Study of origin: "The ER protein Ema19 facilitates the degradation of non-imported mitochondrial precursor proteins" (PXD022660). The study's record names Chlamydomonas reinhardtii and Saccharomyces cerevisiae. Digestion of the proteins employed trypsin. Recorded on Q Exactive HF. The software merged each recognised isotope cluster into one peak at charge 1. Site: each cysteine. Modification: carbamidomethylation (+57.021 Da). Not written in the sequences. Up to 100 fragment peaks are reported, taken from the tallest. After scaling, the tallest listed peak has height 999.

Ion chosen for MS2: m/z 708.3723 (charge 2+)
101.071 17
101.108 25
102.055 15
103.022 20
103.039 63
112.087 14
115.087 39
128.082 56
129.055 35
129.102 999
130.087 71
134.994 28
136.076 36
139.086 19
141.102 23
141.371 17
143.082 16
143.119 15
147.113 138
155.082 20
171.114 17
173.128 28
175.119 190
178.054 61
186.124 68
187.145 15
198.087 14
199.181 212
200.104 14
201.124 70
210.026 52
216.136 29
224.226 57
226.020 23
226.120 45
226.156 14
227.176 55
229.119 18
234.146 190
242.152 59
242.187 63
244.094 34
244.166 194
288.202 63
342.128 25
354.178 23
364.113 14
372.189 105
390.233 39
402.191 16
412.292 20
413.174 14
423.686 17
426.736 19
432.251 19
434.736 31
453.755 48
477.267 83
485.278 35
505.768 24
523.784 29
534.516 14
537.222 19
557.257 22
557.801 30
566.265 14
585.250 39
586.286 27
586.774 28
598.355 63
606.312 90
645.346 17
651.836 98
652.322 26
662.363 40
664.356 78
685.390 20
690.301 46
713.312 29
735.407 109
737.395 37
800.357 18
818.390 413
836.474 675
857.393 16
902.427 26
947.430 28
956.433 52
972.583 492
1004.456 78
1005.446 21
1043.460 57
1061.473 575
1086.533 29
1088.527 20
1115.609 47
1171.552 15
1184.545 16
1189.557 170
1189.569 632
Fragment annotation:
147.113 y1 +K
234.146 y2 +S
390.233 y4 +GV
477.267 y5 +S
606.312 y6 +E
818.390 y8 +PD
947.430 y9 +E
1004.456 y10 +G
1061.473 y11 +G
1189.569 y12 +K
651.836 y13^2 +L
227.176 b2 +LL
412.292 b4 +KG
598.355 b6 +GE
129.102 y1-H2O
130.087 y1-NH3
216.136 y2-H2O
1043.460 y11-H2O
1171.552 y12-H2O
586.286 y12-H2O^2
586.774 y12-NH3^2
199.181 a2
244.094 internal GGE
342.128 internal EPD
372.189 internal KGGE
585.250 internal PDESGV
101.108 Imm-K
102.055 Imm-E
Leading candidate: LLKGGEPDESGVSK
Confidence: 0.99
Modified residues: none | Error: -0.2 ppm | Matched intensity: 52% | Bond coverage: 11 of 13 | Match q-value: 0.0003 | Taxon: Saccharomyces cerevisiae | Order not shown by the fragments: P7-D8, G11-V12